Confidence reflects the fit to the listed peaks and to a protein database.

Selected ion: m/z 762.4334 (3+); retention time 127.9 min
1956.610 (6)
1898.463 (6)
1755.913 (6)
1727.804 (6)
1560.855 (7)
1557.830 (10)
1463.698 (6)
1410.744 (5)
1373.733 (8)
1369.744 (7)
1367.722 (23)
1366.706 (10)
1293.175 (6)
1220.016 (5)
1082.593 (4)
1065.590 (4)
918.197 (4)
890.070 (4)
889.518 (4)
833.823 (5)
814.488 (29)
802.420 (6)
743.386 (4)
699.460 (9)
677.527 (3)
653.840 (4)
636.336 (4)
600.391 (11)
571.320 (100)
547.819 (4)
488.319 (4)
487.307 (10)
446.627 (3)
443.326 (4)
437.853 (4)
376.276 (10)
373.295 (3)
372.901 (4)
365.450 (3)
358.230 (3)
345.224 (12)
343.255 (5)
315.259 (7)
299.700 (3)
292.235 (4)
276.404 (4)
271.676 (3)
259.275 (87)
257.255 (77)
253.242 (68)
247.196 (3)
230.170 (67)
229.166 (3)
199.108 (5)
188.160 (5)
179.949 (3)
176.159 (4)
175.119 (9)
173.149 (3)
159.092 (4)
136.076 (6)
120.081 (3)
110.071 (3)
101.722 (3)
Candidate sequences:
#1 [TMT6plex]-IGSLVDVNQSK[TMT6plex]DPEGLR: 99%
Modifications: a TMT 6/10/11-plex tag on the N-terminus and a TMT 6/10/11-plex tag on K11; Molecular formula: C93[13C]8H171N25[15N]2O32; Intensity explained: 35%; Bond coverage: 8 of 16; Source protein: Protein mago nashi (MGAL_10B044134, A0A8B6DB10); Position in protein: 106-122; Species: Mytilus galloprovincialis
Peaks accounted for: y1 (175.12), y3 (345.22), y5 (571.32), b1 (343.26), b3 (487.31), b4 (600.39), b5 (699.46), b6 (814.49), a1 (315.26), intact tag (230.17)

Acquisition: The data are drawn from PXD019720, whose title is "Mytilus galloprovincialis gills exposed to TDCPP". The biological material was derived from Mytilus galloprovincialis. Experimental condition: run type: fraction series; material: gills; mixed conditions: control, solvent control (acetone) and TDCPP 10 µg/L at 7 and 28 days; extract: high pH reversed-phase peptide fraction; fraction: fraction 5. The peptides come from proteins digested with trypsin. Instrument used: LTQ Orbitrap Elite.